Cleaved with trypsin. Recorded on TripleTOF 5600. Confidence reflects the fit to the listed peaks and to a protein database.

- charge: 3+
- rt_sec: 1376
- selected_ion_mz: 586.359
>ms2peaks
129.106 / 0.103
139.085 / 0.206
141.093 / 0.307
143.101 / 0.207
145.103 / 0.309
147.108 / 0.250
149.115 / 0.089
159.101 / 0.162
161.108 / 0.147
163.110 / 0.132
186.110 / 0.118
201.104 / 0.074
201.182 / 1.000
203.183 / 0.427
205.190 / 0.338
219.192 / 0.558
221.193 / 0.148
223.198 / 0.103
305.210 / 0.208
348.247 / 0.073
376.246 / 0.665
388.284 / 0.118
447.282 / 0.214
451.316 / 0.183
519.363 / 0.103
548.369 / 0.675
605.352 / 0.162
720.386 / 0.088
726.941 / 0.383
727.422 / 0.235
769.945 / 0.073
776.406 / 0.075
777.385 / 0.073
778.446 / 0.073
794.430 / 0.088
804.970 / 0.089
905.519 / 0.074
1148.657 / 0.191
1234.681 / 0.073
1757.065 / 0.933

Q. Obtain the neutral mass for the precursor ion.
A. Neutral mass: 1756.055 Da; formula: (m/z − 1.00728) × 3.

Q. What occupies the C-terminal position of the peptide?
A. Lysine (K).

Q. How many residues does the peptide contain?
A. 9 residues.

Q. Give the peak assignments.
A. 305.210 tag ion, 348.247 a1, 376.246 b1, 447.282 b2, 451.316 y1, 548.369 y2, 605.352 b7++, 720.386 b5, 777.385 b6, 1757.065 prec

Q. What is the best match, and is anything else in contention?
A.
- [+304.2054]-AASGEGK[+304.2054]PK[+304.2054] 99%

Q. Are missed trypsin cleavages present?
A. No.

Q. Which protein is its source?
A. Histone H1.3 (H1-3, P16402), residues 112 to 120.